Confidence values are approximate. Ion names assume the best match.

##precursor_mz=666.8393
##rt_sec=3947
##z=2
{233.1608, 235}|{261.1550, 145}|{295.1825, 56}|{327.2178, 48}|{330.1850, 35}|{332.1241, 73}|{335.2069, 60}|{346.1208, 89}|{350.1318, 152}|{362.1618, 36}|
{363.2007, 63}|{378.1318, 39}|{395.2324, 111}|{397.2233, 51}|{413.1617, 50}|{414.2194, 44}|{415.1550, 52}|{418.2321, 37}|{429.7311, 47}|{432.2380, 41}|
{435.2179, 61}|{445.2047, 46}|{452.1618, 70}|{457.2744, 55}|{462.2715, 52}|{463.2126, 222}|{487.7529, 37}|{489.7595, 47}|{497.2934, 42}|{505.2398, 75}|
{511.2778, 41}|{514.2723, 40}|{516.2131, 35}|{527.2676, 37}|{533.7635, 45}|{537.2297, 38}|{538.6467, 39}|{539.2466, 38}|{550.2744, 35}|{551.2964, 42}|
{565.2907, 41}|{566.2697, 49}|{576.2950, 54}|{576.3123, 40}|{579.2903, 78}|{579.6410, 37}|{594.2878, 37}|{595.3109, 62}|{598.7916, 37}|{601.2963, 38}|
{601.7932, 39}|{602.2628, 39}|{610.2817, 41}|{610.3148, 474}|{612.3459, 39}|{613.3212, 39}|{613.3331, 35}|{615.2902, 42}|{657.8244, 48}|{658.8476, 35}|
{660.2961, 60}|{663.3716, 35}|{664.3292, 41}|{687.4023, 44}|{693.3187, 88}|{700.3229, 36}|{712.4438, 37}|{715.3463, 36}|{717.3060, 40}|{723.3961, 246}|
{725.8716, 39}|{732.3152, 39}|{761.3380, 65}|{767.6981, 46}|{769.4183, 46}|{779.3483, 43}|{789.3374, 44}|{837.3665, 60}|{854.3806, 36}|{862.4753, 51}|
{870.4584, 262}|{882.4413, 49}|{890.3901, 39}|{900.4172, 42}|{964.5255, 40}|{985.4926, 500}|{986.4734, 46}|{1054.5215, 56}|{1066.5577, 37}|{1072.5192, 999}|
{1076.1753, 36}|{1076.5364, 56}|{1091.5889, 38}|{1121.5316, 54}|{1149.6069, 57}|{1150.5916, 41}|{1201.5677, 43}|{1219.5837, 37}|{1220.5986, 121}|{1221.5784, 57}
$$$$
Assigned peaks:
m/z 395.2324: y3
m/z 610.3148: y5
m/z 723.3961: y6
m/z 870.4584: y7
m/z 985.4926: y8
m/z 1072.5192: y9
m/z 1219.5837: y10
m/z 261.1550: b2
m/z 463.2126: b4
m/z 610.2817: b5
m/z 1054.5215: y9-H2O
m/z 1201.5677: y10-H2O
m/z 601.2963: y10-H2O++
m/z 601.7932: y10-NH3++
m/z 445.2047: b4-H2O
m/z 233.1608: a2
m/z 435.2179: a4
m/z 657.8244: precursor-H2O++
m/z 350.1318: int. FSD
Peptide candidates:
* LFSDFLSQTFK (near certain)
Modified residues: none | Calculated mass: 1331.6762 Da | Explained intensity: 49% | Cleavages seen: 7 of 10

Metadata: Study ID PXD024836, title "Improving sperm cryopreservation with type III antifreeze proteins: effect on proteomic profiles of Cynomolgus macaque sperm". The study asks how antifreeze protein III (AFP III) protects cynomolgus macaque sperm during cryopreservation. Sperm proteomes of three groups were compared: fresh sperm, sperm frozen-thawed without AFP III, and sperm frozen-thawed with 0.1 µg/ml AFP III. The sample: organism: Macaca fascicularis; material: sperm. Proteolysis: trypsin. Acquired on timsTOF Pro.